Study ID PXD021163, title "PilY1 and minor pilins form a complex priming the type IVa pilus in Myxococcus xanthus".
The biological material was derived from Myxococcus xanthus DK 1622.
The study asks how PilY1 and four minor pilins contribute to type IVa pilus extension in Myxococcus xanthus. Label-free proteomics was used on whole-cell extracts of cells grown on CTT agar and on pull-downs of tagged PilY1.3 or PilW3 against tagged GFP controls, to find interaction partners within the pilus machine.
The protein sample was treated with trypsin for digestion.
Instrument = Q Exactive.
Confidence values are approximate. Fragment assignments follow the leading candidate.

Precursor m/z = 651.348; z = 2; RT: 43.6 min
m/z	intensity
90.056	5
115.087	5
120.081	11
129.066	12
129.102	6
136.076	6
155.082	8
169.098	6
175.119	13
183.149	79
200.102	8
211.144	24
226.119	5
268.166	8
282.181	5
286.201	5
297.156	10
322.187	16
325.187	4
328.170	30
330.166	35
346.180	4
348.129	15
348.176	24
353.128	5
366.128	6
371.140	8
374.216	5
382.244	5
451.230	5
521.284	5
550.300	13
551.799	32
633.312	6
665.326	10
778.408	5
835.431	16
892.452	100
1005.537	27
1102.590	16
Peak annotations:
175.119,y(1) +R
322.187,y(2) +F
451.230,y(3) +E
550.300,y(4) +V
665.326,y(5) +D
778.408,y(6) +L
835.431,y(7) +G
892.452,y(8) +G
1005.537,y(9) +I
1102.590,y(10) +P
551.799,y(10)++
129.066,b(2) +AG
200.102,b(3) +A
297.156,b(4) +P
169.098,int. AP
183.149,int. PI-CO
211.144,int. PI
226.119,int. GAP
268.166,int. PIG
282.181,int. API
325.187,int. PIGG
120.081,imm. F
Proposed sequence: AGAPIGGLDVEFR (confidence 0.99)
Share of listed intensity explained: 70%
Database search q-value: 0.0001
From protein: Bacterial Ig-like domain (Group 1)/fibronectin type III domain protein (MXAN_5837, Q1D049)
Location: 162-174
Taxon: Myxococcus xanthus
Measured neutral mass: 1300.681 Da